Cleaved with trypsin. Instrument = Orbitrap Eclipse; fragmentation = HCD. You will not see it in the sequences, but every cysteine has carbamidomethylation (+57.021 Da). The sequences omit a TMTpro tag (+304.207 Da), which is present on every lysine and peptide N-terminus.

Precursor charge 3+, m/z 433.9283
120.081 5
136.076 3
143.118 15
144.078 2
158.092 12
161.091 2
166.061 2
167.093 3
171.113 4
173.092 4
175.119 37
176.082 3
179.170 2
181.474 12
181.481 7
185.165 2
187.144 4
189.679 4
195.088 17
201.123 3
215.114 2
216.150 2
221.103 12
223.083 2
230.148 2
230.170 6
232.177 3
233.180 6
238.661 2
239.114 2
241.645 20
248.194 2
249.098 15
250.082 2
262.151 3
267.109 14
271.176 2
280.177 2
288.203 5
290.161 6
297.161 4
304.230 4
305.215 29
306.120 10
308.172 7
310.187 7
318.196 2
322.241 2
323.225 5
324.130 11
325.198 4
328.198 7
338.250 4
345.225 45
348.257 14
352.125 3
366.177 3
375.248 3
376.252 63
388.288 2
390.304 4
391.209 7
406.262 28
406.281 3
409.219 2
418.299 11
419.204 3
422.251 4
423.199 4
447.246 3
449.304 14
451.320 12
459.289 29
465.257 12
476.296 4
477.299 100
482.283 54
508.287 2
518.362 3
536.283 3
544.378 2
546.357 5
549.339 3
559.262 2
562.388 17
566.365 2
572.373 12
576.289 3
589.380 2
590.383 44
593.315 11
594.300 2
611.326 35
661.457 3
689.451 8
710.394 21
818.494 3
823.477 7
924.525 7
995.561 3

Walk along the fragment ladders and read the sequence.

The uncharged mass of the precursor at m/z 433.9283 (3+) is 1298.763 Da.

y ladder as read from the C-terminus, with water plus a proton (19.018) as the base:
y1 175.119: +156.101 = R
y2 288.203: +113.084 = L/I
y3 345.225: +57.022 = G
y4 482.283: +137.058 = H
y5 611.326: +129.043 = E
y6 710.394: +99.068 = V
y7 823.477: +113.083 = L/I
y8 924.525: +101.048 = T
The last y ion falls 375.25 short of MH+, which corresponds to A with the terminal +304.21

b ions, from the N-terminus, starting at a proton (1.007):
b1 376.252: +375.245 = A with the terminal +304.21
b2 477.299: +101.047 = T
b3 590.383: +113.084 = L/I
b4 689.451: +99.068 = V
b5 818.494: +129.043 = E

Sequence matched: ATLVEHGIR (theoretical mass 1298.763 Da). Caveat: nothing in these steps tells L from I.

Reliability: 99%
Marked peaks: 175.12 [y_1], 288.20 [y_2], 345.23 [y_3], 482.28 [y_4], 241.65 [y_4 2+], 611.33 [y_5], 710.39 [y_6], 823.48 [y_7], 924.53 [y_8], 376.25 [b_1], 477.30 [b_2], 590.38 [b_3], 689.45 [b_4], 818.49 [b_5], 158.09 [y_1-NH3], 271.18 [y_2-NH3], 328.20 [y_3-NH3], 465.26 [y_4-NH3], 593.32 [y_5-H2O], 594.30 [y_5-NH3], 297.16 [y_5-H2O 2+], 459.29 [b_2-H2O], 572.37 [b_3-H2O], 348.26 [a_1], 449.30 [a_2], 562.39 [a_3], 661.46 [a_4], 143.12 [int. GI-CO], 167.09 [int. HG-CO], 171.11 [int. GI], 195.09 [int. HG], 239.11 [int. EH-CO], 249.10 [int. EH-H2O], 267.11 [int. EH], 306.12 [int. EHG-H2O], 308.17 [int. HGI], 324.13 [int. EHG], 366.18 [int. VEH], 423.20 [int. VEHG], 305.22 [whole tag]